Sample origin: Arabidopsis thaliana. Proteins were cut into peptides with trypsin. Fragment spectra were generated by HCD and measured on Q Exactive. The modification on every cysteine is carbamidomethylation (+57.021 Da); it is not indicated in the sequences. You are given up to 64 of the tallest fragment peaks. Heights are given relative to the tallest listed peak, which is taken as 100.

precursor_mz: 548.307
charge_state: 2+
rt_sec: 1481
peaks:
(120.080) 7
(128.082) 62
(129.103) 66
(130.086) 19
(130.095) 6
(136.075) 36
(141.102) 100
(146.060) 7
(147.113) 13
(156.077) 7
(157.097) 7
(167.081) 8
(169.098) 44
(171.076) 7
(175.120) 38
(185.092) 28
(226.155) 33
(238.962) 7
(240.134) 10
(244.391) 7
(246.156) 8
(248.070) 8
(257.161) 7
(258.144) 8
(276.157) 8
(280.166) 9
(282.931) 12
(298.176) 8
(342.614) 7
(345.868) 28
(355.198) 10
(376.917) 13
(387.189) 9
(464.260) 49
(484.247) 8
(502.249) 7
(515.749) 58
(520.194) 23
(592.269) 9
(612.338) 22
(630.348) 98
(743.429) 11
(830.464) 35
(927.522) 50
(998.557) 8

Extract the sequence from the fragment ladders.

For precursor m/z 548.307 and charge 2+: neutral mass 1094.599 Da.

The y series is read from the C-terminus and starts from water plus a proton (19.018):
y1 147.113: +128.095 = K
y2 276.157: +129.044 = E
y 630.348: +354.191 = a gap (residues unknown)
y 743.429: +113.081 = L/I
y 830.464: +87.035 = S
y 927.522: +97.058 = P
y 998.557: +71.035 = A
MH+ exceeds the last y ion by 97.05, corresponding to P

Putting the steps together: PAPSL<354.191>EK. This is not a full sequence. Leu and Ile weigh the same, so both are written L.

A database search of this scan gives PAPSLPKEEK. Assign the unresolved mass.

354.191 Da is PKE, whose residues add up to 354.190.
Total: 1094.597 Da calculated, 1094.599 Da from the precursor.

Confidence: 99%
Assigned peaks: 129.103 [y1-18]; 130.086 [y1-17]; 141.102 [a2]; 147.113 [y1]; 157.097 [int PS-28]; 167.081 [int PS-18]; 169.098 [b2]; 185.092 [int PS]; 226.155 [int PK]; 258.144 [y2-18]; 276.157 [y2]; 280.166 [int PSL-18]; 298.176 [int PSL]; 355.198 [int PKE]; 387.189 [y3-18]; 464.260 [y8^2+]; 612.338 [y5-18]; 630.348 [y5]; 743.429 [y6]; 830.464 [y7]; 927.522 [y8]; 998.557 [y9]